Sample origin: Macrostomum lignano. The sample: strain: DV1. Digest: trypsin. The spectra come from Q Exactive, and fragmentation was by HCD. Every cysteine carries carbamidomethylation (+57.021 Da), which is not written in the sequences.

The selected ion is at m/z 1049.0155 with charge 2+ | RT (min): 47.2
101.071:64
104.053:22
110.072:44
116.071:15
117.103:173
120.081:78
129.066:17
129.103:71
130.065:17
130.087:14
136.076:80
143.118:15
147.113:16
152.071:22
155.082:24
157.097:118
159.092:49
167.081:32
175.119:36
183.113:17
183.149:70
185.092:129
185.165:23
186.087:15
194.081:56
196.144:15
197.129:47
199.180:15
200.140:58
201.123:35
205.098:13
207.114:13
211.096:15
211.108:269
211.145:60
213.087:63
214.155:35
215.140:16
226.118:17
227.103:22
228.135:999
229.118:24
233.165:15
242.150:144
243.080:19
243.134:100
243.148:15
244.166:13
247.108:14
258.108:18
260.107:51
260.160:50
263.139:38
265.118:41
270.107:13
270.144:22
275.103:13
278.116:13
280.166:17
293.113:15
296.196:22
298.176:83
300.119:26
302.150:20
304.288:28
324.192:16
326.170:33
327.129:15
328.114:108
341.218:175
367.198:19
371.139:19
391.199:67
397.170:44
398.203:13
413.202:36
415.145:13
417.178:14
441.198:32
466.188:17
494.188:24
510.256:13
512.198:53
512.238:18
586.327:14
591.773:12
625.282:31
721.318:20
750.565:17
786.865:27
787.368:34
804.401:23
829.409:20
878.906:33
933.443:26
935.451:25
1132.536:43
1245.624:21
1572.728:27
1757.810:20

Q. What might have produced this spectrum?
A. VQLPSPDDIAQERQEMQL, probability 99%

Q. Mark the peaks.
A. 228.135 = b2, 211.108 = b2-NH3, 341.218 = b3, 242.150 = y2-H2O, 185.092 = int. PS, 157.097 = int. PS-CO, 328.114 = int. PDD, 243.134 = y2-NH3, 298.176 = int. LPS, 183.149 = int. LP-CO, 391.199 = y3, 101.071 = immonium Q, 213.087 = int. PD, 211.145 = int. LP, 200.140 = a2, 512.198 = int. PSPDD, 260.107 = int. MQ, 260.160 = y2, 397.170 = int. PSPD, 1132.536 = y9, 201.123 = int. DI-CO, 787.368 = y6-NH3, 878.906 = y15²⁺, 441.198 = int. PDDI, 167.081 = int. PS-H2O, 625.282 = int. PSPDDI, 786.865 = y13²⁺, 1572.728 = y13, 933.443 = y7, 300.119 = int. SPD, 935.451 = y16²⁺, 229.118 = int. DI, 804.401 = y6, 104.053 = immonium M, 1245.624 = y10, 258.108 = int. QE, 280.166 = int. LPS-H2O, 324.192 = b3-NH3, 415.145 = int. SPDD

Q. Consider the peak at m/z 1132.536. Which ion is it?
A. The signal at m/z 1132.536 corresponds to y9, namely the last 9 residues (AQERQEMQL), charge 1+.

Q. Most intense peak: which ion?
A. For m/z 228.135, the assignment is b2: the first 2 residues (VQ), charge 1+.

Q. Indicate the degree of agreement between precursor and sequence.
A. Against the calculated m/z of 1049.0177, the error is -2.1 ppm.